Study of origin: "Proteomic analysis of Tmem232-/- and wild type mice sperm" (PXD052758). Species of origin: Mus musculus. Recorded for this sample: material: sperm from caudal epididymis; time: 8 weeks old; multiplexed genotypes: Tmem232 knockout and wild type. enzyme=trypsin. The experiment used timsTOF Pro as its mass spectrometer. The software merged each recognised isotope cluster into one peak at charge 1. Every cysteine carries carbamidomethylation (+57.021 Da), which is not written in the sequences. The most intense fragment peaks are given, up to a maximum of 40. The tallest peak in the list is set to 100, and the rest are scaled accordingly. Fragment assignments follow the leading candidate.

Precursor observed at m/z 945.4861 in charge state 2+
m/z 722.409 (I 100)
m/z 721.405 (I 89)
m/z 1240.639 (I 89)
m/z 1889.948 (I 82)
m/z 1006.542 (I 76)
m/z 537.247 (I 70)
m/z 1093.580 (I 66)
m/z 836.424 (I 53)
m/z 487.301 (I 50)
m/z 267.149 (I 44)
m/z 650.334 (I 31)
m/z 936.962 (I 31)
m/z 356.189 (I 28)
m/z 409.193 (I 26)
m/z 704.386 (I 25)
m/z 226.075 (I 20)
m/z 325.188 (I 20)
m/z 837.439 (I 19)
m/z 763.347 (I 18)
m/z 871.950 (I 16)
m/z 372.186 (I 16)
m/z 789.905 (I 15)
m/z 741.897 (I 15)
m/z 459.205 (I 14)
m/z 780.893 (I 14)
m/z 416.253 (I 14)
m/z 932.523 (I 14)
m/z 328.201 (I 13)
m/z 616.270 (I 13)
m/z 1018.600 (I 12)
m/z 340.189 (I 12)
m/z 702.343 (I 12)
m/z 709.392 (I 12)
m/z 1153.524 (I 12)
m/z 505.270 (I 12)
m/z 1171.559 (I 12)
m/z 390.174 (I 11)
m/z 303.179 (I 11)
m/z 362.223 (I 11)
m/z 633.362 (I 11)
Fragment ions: y3 +AGR = 303.179, y5 +AL = 487.301, y7 +PH = 721.405, y8 +D = 836.424, y10 +GL = 1006.542, y11 +S = 1093.580, y12 +F = 1240.639, y16++ = 871.950, b3 +FFN = 409.193, b4 +Q = 537.247, b5 +L = 650.334, b12++ = 702.343, y7-NH3 = 704.386, y15-NH3++ = 789.905, a2 = 267.149, parent-NH3++ = 936.962
Sequences that fit:
  FFNQLFSGLDPHALAGR: high
Mods: none | Molecular formula: C88H128N24O23 | Observed mass: 1888.958 Da | Stretches of unproven order: F2-N3, G8-L9, P11-H12, A13-L14, A15-R17